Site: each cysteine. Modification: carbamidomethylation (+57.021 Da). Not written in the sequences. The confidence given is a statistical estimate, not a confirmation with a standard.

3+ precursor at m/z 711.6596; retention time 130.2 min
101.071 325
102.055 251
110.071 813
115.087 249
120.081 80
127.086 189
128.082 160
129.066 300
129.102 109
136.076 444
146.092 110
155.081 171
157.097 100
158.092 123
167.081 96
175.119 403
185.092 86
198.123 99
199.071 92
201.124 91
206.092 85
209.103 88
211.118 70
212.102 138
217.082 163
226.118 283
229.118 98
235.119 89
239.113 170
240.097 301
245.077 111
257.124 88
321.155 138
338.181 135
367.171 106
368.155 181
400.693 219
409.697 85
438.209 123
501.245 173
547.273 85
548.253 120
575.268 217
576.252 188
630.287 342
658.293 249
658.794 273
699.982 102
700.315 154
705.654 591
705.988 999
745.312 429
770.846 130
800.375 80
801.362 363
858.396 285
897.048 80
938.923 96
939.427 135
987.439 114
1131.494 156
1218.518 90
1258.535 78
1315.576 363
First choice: QQQAHPQPSGSELDEYYR (0.99)
PTMs: none; Theoretical neutral mass: 2131.9559 Da; Intensity explained: 83%; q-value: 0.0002; Protein: Thrombospondin type 1 domain containing protein (Bm7870, A0A4E9EZP8); Neutral mass: 2131.957 Da
Marked peaks: a1 (101.071) | Imm-E (102.055) | Imm-H (110.071) | Imm-Y (136.076) | internal PS-CO (157.097) | y1-NH3 (158.092) | internal PS-H2O (167.081) | y1 (175.119) | internal PS (185.092) | internal PQ-CO (198.123) | internal SE-H2O (199.071) | internal LD-CO (201.124) | internal AH (209.103) | internal SE (217.082) | internal PQ (226.118) | internal LD (229.118) | internal HP (235.119) | b2-H2O (239.113) | b2-NH3 (240.097) | internal DE (245.077) | b2 (257.124) | y2-NH3 (321.155) | y2 (338.181) | b3-H2O (367.171) | b3-NH3 (368.155) | b7-H2O 2+ (400.693) | b7 2+ (409.697) | b4-H2O (438.209) | y3 (501.245) | b5-H2O (575.268) | b5-NH3 (576.252) | y4 (630.287) | y11 2+ (658.293) | y11 2+ 13C (658.794) | prec-H2O 3+ (705.654) | prec-NH3 3+ (705.988) | y5 (745.312) | y13 2+ (770.846) | b7-H2O (800.375) | b7-NH3 (801.362) | y6 (858.396) | y16 2+ (938.923) | y16 2+ 13C (939.427) | y7 (987.439) | y9 (1131.494) | y10 (1218.518) | b12-NH3 (1258.535) | y11 (1315.576)

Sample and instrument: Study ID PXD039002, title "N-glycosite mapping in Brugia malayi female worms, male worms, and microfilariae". The sample was obtained from Brugia malayi. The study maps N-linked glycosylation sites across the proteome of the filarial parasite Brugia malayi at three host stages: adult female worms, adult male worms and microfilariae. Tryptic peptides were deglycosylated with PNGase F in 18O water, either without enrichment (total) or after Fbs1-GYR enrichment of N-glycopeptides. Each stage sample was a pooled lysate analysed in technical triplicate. Recorded for this sample: material: whole worms; time: adult male; treatment: PNGase F deglycosylation in 18O water; extract: total tryptic peptides (no enrichment). Cleaved with trypsin. Acquisition instrument: Q Exactive.